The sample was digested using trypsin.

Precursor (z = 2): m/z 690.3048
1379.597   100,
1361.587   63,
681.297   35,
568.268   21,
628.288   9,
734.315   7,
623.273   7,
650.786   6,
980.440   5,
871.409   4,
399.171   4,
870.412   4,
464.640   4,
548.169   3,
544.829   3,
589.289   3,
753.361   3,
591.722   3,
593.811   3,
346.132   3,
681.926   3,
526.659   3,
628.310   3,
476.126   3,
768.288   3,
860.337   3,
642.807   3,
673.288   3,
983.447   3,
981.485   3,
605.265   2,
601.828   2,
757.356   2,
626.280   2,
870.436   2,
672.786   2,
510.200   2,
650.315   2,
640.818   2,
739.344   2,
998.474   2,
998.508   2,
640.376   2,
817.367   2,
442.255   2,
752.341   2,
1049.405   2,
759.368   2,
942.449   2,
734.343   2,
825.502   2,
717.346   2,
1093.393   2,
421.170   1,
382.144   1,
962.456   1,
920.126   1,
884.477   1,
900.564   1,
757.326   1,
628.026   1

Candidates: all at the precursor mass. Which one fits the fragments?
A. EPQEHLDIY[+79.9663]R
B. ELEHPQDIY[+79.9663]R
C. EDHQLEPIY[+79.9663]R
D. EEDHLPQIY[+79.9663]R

EDHQLEPIY[+79.9663]R, choice C. Count the b and y ions that match: 2 for A, 2 for B, 8 for C and 1 for D.

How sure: 0.99
Fragment assignments:
510.200	b4
568.268	y8 2+
605.265	b5-H2O
623.273	b5
628.288	y4
681.297	precursor-H2O 2+
734.315	b6-H2O
757.326	y5
870.412	y6
871.409	y6 iso1
962.456	b8
998.474	y7
1379.597	precursor